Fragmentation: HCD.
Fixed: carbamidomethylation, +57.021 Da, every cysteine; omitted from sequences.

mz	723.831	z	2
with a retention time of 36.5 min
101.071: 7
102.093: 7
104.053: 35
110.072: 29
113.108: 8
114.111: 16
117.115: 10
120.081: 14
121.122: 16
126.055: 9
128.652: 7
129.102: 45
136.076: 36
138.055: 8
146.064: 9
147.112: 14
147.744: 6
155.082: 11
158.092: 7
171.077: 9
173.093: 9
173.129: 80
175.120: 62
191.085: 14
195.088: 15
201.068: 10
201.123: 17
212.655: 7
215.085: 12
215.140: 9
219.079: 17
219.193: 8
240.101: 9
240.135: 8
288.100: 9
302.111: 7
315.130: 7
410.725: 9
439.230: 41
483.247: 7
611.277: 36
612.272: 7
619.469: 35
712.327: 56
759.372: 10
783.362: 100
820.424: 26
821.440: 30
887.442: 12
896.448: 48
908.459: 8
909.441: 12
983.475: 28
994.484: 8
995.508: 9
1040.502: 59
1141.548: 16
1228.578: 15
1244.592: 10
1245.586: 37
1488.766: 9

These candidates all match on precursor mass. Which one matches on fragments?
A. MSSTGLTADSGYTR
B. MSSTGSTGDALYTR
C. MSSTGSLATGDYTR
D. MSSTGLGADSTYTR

Chosen: C (MSSTGSLATGDYTR).

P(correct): 99%
Ion assignments:
175.120	y1
439.230	y3
611.277	y5
712.327	y6
783.362	y7
896.448	y8
983.475	y9
1040.502	y10
1141.548	y11
1228.578	y12
219.079	b2
158.092	y1-NH3
201.068	b2-H2O
288.100	b3-H2O
191.085	a2
155.082	AT-H2O internal
173.093	AT internal
173.129	SL-CO internal
201.123	SL internal
104.053	imm(M)
136.076	imm(Y)